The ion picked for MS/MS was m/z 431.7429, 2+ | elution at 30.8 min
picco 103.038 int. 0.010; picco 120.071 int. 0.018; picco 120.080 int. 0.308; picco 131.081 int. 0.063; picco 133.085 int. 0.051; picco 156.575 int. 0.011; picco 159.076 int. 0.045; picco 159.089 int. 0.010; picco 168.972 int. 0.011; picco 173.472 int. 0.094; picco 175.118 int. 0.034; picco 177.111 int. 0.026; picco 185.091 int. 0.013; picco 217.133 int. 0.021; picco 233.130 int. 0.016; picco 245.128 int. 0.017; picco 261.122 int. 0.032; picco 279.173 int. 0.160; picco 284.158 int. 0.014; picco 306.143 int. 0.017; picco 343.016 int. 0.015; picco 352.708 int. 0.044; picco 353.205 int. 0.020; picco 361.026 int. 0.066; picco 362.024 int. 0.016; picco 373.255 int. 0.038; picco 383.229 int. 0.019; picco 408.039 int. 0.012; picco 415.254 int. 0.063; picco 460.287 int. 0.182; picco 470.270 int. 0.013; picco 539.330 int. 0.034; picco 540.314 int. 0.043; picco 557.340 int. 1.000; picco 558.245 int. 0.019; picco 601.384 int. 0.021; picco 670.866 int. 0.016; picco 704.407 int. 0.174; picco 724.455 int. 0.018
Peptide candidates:
1) SAFPSVVR (prob. 99%)
Modifications: none | Elemental formula: C39H63N11O11 | Calculated monoisotopic mass: 861.4709 Da | Error: +0.5 ppm | Backbone bonds with an ion: 5 of 7 | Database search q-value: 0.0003 | Protein match: Poly(A) binding protein Nab2 (nab2, B6K495) | Location: 121-128 | Species: Schizosaccharomyces japonicus | Observed mass: 861.471 Da
Explained peaks:
175.12  y1
373.26  y3
460.29  y4
557.34  y5
279.17  y5++
704.41  y6
352.71  y6++
159.08  b2
306.14  b3
539.33  y5-H2O
540.31  y5-NH3
131.08  a2
185.09  internal PS
217.13  internal FP-CO
245.13  internal FP
284.16  internal PSV
383.23  internal PSVV
120.08  F immonium

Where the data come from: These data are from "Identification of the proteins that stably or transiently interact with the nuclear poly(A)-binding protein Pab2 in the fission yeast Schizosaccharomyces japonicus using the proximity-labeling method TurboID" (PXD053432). Origin (species): Schizosaccharomyces japonicus. Conditions of this sample: material: vegetative cells; genotype: Pab2-TurboID fusion; treatment: bait: Pab2-TurboID proximity labeling; extract: streptavidin enrichment of biotinylated proteins. Protein cleavage by trypsin. Instrument: Orbitrap Fusion (fragmentation by HCD).